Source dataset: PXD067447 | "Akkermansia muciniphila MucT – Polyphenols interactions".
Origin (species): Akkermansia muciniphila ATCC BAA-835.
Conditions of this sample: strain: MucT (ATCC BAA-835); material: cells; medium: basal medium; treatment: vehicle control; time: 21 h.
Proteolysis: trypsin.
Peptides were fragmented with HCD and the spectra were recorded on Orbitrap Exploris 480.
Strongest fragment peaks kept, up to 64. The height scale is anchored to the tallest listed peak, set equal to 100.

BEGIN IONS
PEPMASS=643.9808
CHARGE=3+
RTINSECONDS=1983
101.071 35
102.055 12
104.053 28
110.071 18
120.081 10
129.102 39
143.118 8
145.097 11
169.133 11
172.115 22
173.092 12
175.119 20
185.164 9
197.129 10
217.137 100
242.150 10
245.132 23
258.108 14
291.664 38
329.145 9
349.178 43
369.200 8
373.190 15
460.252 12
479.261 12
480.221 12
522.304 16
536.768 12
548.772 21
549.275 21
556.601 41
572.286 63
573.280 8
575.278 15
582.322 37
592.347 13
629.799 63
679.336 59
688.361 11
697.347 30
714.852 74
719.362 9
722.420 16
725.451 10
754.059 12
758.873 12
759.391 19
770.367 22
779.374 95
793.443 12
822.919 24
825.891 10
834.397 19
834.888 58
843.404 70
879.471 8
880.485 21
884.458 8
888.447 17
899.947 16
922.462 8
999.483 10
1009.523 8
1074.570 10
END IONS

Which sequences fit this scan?
1. MLQEAVDALFDN[Deamidated]GRHGR (confidence 0.99)

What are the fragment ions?
ion	m/z
Imm-Q	101.07
Imm-E	102.06
Imm-M	104.05
Imm-H	110.07
Imm-F	120.08
y1	175.12
a2	217.14
internal LQ	242.15
b2	245.13
internal QE	258.11
y5^2	291.66
internal QEA	329.15
y6^2	349.18
y3	369.20
b3	373.19
y8^2	480.22
y9^2	536.77
y10^2	572.29
y5	582.32
y11^2	629.80
y12^2	679.34
y6	697.35
y13^2	714.85
y14-18^2	770.37
y14^2	779.37
y15-18^2	834.40
y15-17^2	834.89
y15^2	843.40
y16^2	899.95

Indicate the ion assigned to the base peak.
The peak at m/z 217.137 is the ion a2, which here means the first 2 residues (ML), charge 1+, minus CO.

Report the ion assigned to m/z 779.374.
Peak at m/z 779.374, assigned y14^2: the last 14 residues (EAVDALFDNGRHGR), charge 2+.

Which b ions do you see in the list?
b2 and b3.